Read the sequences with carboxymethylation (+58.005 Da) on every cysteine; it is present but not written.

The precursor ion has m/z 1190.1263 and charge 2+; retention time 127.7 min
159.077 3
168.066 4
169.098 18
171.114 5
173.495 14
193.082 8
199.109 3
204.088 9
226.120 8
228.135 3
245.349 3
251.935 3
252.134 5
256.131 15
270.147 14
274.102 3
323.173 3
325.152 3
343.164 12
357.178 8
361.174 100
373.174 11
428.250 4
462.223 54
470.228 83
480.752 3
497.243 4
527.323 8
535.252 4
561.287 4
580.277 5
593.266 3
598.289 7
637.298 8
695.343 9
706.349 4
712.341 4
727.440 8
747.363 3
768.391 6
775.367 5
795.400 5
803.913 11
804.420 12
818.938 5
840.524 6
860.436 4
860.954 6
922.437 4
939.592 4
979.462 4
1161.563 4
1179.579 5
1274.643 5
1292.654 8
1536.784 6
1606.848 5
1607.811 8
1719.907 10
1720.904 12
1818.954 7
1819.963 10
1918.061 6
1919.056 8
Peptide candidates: {"ALGYETASWSLIKDALVVTPASS": 0.99}
Modified residues: none
Calculated monoisotopic mass: 2378.2369 Da
Bonds covered: 11 of 22
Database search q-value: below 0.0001
Protein: BPI fold containing family B member 1 (BPIFB1, A0A4X1T1S8)
Residues whose order the peaks leave open: A1-A7, S8-W9, S10-L11, K13-D14, P20-A21
Peak identities:
361.174: y4
462.223: y5
169.098: internal PA
256.131: internal PAS
270.147: internal TPA
343.164: y4-18
1720.904: b16 13C
804.420: b15^2 13C
803.913: b15^2
1819.963: b17 13C
1719.907: b16
1292.654: b12
193.082: y2
357.178: internal TPAS
1919.056: b18 13C
1818.954: b17
1918.061: b18
768.391: b14^2
1274.643: b12-18
171.114: internal LG
1606.848: b15
795.400: b15-17^2
1179.579: b11
775.367: b8-18
252.134: internal TPA-18
860.436: b16^2
979.462: b9
1161.563: b11-18
706.349: b7
561.287: y6
428.250: internal IKDA
199.109: internal TP
159.077: internal AS

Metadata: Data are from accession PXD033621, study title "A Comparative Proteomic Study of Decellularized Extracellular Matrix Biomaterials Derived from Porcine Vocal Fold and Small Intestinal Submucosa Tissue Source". The sample originates from Sus scrofa. Sample conditions: material: vocal fold; treatment: decellularized. Digestion protease: trypsin. MS/MS acquired on Orbitrap Fusion.